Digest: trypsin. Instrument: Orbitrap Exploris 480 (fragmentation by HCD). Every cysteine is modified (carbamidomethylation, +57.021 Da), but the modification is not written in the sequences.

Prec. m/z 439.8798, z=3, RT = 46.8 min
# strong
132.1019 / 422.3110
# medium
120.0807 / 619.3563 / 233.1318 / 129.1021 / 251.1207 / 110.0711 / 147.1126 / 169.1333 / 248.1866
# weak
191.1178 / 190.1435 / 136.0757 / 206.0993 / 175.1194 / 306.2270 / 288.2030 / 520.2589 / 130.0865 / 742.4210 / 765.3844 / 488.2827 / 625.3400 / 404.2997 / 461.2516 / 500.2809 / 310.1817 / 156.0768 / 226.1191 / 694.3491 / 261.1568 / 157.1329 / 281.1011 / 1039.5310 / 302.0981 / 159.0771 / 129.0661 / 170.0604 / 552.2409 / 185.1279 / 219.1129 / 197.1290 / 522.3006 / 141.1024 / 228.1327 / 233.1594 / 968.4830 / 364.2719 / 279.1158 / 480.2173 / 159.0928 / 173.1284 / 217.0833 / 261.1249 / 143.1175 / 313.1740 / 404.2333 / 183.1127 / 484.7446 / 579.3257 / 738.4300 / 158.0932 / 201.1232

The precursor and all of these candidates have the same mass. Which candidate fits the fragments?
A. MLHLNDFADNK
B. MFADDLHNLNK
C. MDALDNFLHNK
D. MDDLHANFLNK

B. Matching the b and y ions to the spectrum gives 2 for A, 11 for B, 2 for C and 2 for D.

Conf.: confident
Assigned peaks: 147.1126 (y1) | 261.1568 (y2) | 488.2827 (y4) | 625.3400 (y5) | 313.1740 (y5^2) | 738.4300 (y6) | 968.4830 (y8) | 484.7446 (y8^2) | 1039.5310 (y9) | 520.2589 (y9^2) | 279.1158 (b2) | 129.1021 (y1-H2O) | 130.0865 (y1-NH3) | 251.1207 (a2) | 302.0981 (int. ADD) | 480.2173 (int. DLHN) | 110.0711 (Imm-H) | 120.0807 (Imm-F)